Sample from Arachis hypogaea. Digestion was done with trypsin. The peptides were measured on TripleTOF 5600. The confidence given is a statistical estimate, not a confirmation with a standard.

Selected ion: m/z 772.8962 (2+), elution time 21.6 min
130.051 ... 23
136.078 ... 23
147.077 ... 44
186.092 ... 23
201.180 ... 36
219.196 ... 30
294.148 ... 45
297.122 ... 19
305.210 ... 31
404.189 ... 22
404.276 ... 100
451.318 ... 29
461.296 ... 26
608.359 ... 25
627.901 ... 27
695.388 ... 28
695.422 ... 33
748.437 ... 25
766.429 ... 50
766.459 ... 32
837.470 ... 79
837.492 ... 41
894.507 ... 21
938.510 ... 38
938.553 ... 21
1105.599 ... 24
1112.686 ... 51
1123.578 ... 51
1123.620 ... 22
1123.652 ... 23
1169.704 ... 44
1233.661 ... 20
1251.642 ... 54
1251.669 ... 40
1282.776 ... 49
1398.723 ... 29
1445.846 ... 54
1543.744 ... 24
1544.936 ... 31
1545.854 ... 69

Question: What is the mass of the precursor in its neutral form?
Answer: It comes to 1543.778 Da, via (m/z − 1.00728) × 2.

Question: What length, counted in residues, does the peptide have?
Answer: It contains 12 residues.

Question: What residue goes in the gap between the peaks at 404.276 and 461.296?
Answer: The spacing comes out at 57.020. That corresponds to glycine (G), residue mass 57.021.

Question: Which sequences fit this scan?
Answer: (+304.21)-VGFSAATGQQFQ
Confidence: 99%
Close rivals: none

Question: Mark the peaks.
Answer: 404.276 = b(1) | 837.470 = b(6) | 766.429 = b(5) | 294.148 = y(2) | 147.077 = y(1) | 1251.669 = b(10) | 938.510 = b(7) | 305.210 = intact tag | 1398.723 = b(11) | 695.388 = b(4) | 461.296 = b(2) | 748.437 = b(5)-H2O | 608.359 = b(3) | 1105.599 = b(9)-H2O | 130.051 = y(1)-NH3 | 1123.620 = b(9) | 404.189 = y(3)-H2O | 1233.661 = b(10)-H2O